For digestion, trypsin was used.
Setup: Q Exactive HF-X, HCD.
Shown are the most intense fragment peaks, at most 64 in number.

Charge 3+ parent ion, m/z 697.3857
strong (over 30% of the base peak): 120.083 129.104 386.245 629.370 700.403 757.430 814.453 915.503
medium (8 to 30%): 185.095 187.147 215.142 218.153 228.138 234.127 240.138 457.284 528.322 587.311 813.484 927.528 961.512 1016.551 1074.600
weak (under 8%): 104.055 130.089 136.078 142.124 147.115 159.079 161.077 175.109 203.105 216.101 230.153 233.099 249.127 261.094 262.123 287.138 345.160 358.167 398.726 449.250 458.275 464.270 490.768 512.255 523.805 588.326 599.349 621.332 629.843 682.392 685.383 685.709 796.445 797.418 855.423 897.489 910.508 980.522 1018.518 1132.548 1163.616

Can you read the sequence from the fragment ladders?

The precursor ion (m/z 697.3857, charge 3+) has a neutral mass of 2089.135 Da.

Here is the y series, read from the C-terminus and starting from water plus a proton (19.018):
y1 147.115: +128.097 = K
y2 218.153: +71.038 = A
y4 386.245: +168.092 = a gap (could be A + P, in either order)
y5 457.284: +71.039 = A
y6 528.322: +71.038 = A
y7 629.370: +101.048 = T
y8 700.403: +71.033 = A
y9 757.430: +57.027 = G
y10 814.453: +57.023 = G
y11 915.503: +101.050 = T
y12 1016.551: +101.048 = T
y13 1163.616: +147.065 = F
End of the y ladder to MH+: 926.53 = residues not identified by this step

The b ladder begins at 1.007 (a proton) and is read from the N-terminus:
b2 215.142: +214.135 = a gap (could be L/I + T, in either order)
b? 587.311: +372.169 = a gap consistent with W + W
b? 813.484: +226.173 = a gap consistent with L/I + L/I
b? 927.528: +114.044 = N
b? 1074.600: +147.072 = F

These steps get as far as [214.135][372.169][226.173]NFTTGGATAA[168.092]AK, leaving the gaps open.

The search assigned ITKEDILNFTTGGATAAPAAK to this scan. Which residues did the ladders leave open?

IT weighs 214.132, for the gap of 214.135.
KED weighs 372.164, for the gap of 372.169.
IL weighs 226.168, for the gap of 226.173.
PA weighs 168.090, for the gap of 168.092.
The whole peptide comes to 2089.106 Da, against 2089.135 measured.

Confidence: 99%
Ions assigned:
- y4, 386.245
- y10, 814.453
- Imm-F, 120.083
- y11, 915.503
- y7, 629.370
- y8, 700.403
- y9, 757.430
- y1-H2O, 129.104
- y6, 528.322
- y5, 457.284
- b8, 927.528
- y12, 1016.551
- b2, 215.142
- a2, 187.147
- b7, 813.484
- b5, 587.311
- int. LN, 228.138
- int. AAP, 240.138
- int. TT-H2O, 185.095
- y2, 218.153
- int. NF-CO, 234.127
- b9, 1074.600
- int. TK, 230.153
- y1, 147.115
- b8 2+, 464.270
- int. TGG, 216.101
- int. TG, 159.079
- int. NF, 262.123
- b11-H2O 2+, 629.843
- int. EDI, 358.167
- int. TT, 203.105
- y20-NH3 2+, 980.522
- y8-H2O, 682.392
- b8-NH3, 910.508
- b10 2+, 588.326
- y1-NH3, 130.089
- y11-H2O, 897.489
- int. FT, 249.127
- y13, 1163.616
- y11-H2O 2+, 449.250
- int. TT-CO, 175.109
- int. TGGA, 287.138